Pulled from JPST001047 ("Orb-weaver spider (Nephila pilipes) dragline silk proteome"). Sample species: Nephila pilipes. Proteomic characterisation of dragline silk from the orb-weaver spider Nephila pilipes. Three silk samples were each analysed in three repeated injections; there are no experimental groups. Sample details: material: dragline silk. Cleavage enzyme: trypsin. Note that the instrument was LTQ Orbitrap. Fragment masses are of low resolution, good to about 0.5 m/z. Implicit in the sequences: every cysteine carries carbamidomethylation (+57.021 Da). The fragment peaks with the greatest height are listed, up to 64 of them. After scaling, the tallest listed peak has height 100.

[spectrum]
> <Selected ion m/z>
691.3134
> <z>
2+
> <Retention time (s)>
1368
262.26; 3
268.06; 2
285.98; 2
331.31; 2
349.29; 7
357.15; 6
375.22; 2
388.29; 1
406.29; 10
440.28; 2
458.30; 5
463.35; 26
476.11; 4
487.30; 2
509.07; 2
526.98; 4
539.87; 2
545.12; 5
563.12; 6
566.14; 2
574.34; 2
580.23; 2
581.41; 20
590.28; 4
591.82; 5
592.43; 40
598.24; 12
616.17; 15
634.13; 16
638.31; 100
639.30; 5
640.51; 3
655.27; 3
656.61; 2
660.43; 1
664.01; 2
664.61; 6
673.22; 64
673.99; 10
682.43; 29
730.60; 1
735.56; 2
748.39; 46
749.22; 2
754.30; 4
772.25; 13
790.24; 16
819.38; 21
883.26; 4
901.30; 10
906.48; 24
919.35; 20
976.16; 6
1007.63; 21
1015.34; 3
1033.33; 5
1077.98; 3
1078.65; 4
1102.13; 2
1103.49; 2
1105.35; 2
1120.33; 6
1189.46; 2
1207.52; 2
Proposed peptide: DSTATSAGVEGGSSR
Match probability: 99%
Elemental formula: C52H88N18O26 | Calculated mass: 1380.6117 Da | Intensity explained: 70% | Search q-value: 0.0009 | Protein's organism: Nephila pilipes | Measured neutral mass: 1380.612 Da | Residues whose order the peaks leave open: D1-S2, G8-V9
Fragment ions:
262.26: y2+
349.29: y3+
406.29: y4+
463.35: y5+
592.43: y6+
748.39: y8+
819.38: y9+
906.48: y10+
1007.63: y11+
1078.65: y12+
590.28: y13++
476.11: b5+
563.12: b6+
790.24: b9+
919.35: b10+
1033.33: b12+
1120.33: b13+
1207.52: b14+
574.34: y6-H2O+
581.41: y13-H2O++
357.15: b4-H2O+
458.30: b5-H2O+
545.12: b6-H2O+
616.17: b7-H2O+
673.22: b8-H2O+
772.25: b9-H2O+
901.30: b10-H2O+
1015.34: b12-H2O+
1189.46: b14-H2O+
634.13: b7+ or y14++
682.43: parent-H2O++
749.22: y8+ M+1